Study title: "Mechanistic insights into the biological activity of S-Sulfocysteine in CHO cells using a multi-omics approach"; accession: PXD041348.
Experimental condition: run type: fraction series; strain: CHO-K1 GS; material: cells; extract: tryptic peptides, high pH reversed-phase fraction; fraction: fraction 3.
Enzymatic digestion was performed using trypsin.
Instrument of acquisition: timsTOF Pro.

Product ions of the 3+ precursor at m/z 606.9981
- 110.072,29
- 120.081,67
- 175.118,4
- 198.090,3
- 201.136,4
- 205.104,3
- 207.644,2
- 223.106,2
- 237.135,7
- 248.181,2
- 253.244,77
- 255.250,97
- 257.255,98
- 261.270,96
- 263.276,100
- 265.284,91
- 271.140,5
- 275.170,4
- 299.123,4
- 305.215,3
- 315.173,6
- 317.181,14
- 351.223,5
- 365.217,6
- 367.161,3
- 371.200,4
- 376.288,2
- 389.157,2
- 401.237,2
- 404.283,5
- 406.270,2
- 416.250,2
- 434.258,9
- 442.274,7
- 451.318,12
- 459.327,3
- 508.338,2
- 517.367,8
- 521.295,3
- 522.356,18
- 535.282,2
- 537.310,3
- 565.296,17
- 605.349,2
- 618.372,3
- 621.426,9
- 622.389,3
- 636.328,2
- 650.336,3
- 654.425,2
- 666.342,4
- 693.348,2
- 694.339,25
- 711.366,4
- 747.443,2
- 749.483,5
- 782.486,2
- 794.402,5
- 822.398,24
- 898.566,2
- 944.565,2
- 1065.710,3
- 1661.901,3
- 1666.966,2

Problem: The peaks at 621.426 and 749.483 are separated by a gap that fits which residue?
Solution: The distance between the peaks is 128.057, which fits the residue mass of glutamine (Q), 128.059.

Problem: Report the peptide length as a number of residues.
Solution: Its length is 10 residues.

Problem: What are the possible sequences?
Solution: [+304.2071]-EMEQFTQVAK[+304.2071]
Confidence: 99%

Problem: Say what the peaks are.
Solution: 451.318 y1; 522.356 y2; 621.426 y3; 749.483 y4; 434.258 b1; 565.296 b2; 694.339 b3; 822.398 b4; 666.342 a3; 794.402 a4; 120.081 imm(F); 305.215 intact tag